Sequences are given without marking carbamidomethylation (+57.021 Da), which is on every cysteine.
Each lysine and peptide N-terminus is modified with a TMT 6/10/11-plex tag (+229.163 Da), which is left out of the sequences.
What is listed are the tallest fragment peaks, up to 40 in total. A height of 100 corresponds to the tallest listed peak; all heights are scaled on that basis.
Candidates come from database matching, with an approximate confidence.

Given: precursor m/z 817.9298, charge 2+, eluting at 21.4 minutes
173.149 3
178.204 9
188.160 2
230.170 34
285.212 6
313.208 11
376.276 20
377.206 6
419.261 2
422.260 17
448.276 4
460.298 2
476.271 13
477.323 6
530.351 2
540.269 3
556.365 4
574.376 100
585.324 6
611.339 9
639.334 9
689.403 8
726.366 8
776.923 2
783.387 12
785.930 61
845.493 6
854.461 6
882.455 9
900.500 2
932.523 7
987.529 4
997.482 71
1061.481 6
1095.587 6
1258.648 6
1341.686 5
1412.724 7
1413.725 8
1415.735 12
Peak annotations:
- 230.170: cleaved tag
- 376.276: y1
- 377.206: b1
- 460.298: y2-NH3
- 476.271: b2-CH4SO
- 477.323: y2
- 540.269: b2
- 556.365: y3-H2O
- 574.376: y3
- 639.334: b3-CH4SO
- 689.403: y4
- 726.366: b4-CH4SO
- 783.387: b5-CH4SO
- 785.930: prec-CH4SO(2+)
- 845.493: y6
- 882.455: b6-CH4SO
- 932.523: y7
- 997.482: b7-CH4SO
- 1061.481: b7
- 1095.587: y8
- 1258.648: y9
Leading candidate: M[Oxidation]YYSGVDPTK [firm]
Formula: C68[13C]8H117N13[15N]2O22S
Monoisotopic mass: 1633.8427 Da
Mass error: +1.4 ppm
Explained intensity: 77%
Backbone bonds with an ion: 8 of 9
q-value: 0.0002
Protein match: Ceruloplasmin (Cp, Q61147)
Protein positions: 533-542

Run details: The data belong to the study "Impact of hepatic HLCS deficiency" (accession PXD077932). The sample derives from Mus musculus. Sample conditions: run type: fraction series; material: liver; genotype: Hlcs floxed; time: 24 h fasted; tmt mix: eGFP-injected control and iCre-injected Hlcs liver knockout; fraction: 1. Protein cleavage by trypsin. Note that the data were acquired on Orbitrap Fusion Lumos with HCD fragmentation.